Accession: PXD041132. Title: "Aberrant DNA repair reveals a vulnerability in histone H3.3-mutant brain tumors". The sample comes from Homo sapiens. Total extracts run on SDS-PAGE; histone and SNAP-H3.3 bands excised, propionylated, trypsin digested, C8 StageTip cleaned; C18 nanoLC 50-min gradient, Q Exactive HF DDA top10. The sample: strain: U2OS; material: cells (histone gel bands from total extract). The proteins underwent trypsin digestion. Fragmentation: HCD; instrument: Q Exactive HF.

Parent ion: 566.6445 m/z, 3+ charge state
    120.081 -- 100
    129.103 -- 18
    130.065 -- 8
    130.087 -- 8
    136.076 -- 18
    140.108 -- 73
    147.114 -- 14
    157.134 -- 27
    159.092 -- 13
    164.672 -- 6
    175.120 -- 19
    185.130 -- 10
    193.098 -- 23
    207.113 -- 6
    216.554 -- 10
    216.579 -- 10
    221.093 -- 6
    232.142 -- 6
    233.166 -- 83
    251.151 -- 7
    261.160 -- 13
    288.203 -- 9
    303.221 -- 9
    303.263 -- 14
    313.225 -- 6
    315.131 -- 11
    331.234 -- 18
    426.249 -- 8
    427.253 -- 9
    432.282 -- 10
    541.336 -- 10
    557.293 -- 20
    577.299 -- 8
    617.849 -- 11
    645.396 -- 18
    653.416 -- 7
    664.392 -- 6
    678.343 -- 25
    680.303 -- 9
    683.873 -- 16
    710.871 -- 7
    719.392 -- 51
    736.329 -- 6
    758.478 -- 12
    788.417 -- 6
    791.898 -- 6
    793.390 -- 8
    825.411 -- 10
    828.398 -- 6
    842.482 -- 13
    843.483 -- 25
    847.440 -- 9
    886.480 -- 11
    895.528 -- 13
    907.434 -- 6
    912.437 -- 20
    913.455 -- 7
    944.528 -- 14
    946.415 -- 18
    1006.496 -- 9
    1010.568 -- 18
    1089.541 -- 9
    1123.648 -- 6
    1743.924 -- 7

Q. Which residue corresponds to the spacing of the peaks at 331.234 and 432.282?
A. The difference is 101.048, which corresponds to threonine (T), residue mass 101.048.

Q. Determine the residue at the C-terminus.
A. Residue: lysine (K).

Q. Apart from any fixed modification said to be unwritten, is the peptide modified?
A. Yes, it bears propionylation on K13.

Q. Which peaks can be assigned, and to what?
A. 147.114 = y1, 331.234 = y2, 432.282 = y3, 645.396 = y5, 758.478 = y6, 895.528 = y7, 1010.568 = y8, 1123.648 = y9, 683.873 = y11++, 719.392 = y12++, 261.160 = b2, 129.103 = y1-H2O, 130.087 = y1-NH3, 313.225 = y2-H2O, 617.849 = y10-NH3++, 710.871 = y12-NH3++, 233.166 = a2, 315.131 = int ADQ, 120.081 = Imm-F

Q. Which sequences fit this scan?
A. FIADQLDHLNVTK(prop)K, probable, 90%